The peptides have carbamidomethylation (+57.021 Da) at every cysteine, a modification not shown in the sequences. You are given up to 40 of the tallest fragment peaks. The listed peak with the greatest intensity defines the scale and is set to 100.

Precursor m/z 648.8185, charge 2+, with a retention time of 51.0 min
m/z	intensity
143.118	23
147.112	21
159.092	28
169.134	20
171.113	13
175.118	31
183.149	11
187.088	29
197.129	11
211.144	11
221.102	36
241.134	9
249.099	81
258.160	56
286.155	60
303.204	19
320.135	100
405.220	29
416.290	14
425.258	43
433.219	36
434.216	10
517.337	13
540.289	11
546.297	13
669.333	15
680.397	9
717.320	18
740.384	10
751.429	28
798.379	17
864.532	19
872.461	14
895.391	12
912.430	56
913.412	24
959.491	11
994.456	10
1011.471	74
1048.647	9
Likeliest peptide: VWVNEEDHLR (almost certain)
Mass error: -2.6 ppm
Measured neutral mass: 1295.622 Da
Labelled peaks: immonium W at 159.092, y1 at 175.118, a2 at 258.160, b2 at 286.155, y3 at 425.258, y4 at 540.289, y5 at 669.333, y6 at 798.379, y7-NH3 at 895.391, y7 at 912.430, y8-NH3 at 994.456, y8 at 1011.471

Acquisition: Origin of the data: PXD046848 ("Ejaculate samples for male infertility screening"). The biological source of the sample is Homo sapiens. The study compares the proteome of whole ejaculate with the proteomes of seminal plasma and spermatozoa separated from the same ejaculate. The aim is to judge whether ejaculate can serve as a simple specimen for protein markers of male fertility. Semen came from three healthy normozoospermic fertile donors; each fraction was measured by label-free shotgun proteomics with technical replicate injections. Sample conditions: material: spermatozoa; clinical group: healthy normozoospermic fertile. Proteins were digested with trypsin. Acquisition instrument: Q Exactive HF.